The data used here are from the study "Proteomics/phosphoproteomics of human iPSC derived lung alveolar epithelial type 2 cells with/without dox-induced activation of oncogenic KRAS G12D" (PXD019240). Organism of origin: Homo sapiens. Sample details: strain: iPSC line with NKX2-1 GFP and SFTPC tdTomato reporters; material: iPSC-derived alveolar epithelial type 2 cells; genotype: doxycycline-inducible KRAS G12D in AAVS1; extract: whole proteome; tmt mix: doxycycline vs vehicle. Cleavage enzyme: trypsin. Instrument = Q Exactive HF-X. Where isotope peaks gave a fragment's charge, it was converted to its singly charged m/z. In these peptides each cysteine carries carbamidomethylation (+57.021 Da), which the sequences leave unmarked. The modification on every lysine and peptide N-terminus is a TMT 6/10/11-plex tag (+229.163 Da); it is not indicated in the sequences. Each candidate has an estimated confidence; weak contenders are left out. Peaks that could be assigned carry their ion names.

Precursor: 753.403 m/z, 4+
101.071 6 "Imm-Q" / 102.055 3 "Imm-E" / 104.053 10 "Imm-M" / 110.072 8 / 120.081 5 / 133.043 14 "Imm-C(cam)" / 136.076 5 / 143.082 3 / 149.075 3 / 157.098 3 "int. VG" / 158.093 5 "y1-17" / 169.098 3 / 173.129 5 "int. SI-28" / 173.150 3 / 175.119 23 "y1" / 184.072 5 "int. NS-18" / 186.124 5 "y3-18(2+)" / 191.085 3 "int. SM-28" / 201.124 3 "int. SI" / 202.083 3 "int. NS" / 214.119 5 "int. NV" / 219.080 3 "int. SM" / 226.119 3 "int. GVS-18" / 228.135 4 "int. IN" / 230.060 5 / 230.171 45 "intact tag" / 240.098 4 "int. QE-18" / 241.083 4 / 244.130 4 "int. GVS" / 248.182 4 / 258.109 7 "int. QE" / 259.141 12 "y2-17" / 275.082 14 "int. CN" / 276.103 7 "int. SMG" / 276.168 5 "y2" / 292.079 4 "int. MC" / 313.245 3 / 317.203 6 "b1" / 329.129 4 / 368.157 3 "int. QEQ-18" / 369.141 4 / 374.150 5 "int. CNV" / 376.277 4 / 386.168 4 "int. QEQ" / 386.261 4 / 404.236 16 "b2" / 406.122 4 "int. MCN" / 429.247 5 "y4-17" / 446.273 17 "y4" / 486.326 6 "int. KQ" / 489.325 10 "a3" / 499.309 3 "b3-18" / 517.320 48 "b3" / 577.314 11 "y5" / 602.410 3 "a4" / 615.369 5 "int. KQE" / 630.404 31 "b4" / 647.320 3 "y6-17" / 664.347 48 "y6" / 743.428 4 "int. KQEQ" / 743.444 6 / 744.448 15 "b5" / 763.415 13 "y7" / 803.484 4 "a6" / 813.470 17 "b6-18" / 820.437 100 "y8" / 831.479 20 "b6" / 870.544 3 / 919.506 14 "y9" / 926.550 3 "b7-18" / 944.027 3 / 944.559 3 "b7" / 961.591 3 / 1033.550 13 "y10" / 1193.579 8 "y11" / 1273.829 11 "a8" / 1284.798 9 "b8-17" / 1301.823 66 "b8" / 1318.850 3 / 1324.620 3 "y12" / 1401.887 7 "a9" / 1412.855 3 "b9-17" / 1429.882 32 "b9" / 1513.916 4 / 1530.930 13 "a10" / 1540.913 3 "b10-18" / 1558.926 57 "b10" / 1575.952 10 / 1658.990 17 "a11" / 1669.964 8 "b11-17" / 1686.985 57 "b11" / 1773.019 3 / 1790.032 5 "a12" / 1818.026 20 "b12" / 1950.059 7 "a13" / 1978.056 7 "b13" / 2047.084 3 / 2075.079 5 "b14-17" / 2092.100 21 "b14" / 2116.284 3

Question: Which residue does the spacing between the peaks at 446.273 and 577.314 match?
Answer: For a gap of 131.041, the match is methionine (M), with residue mass 131.040.

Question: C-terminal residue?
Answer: Arginine, i.e. R.

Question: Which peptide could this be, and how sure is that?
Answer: SSIINSLKQEQMCNVGVSMGLTR - secure

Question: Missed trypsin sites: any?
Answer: Missed cleavage count: 1; located after K8.